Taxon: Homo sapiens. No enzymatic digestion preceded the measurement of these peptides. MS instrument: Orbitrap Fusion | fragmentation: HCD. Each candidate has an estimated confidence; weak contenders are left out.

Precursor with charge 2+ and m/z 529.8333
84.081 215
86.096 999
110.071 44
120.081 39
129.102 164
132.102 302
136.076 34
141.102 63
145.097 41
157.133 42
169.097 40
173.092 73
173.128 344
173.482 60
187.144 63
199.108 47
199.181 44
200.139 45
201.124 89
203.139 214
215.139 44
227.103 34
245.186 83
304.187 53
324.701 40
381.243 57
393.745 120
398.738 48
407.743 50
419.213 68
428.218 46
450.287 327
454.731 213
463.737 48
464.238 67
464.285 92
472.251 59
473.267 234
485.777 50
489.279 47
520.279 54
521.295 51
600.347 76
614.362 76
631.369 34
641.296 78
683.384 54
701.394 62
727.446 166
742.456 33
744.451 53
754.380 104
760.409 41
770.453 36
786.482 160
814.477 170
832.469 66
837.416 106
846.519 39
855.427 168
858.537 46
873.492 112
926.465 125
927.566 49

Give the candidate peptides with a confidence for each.
SLDRKTLLL [0.98]

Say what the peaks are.
Imm-K-NH3 84.081, Imm-L/I 86.096, y1 132.102, a2 173.128, b2 201.124, y2 245.186, b7-H2O^2 398.738, b7^2 407.743, b8^2 464.285, b4 472.251, b5 600.347, b6-H2O 683.384, b6 701.394, a7 786.482, b7 814.477, y7 858.537, b8 927.566
Another precursor seems to contribute: KM(ox)YTTLTAL (2+), giving y2 203.139, y3 304.187, b5 641.296, b6 754.380, b7 855.427, b8 926.465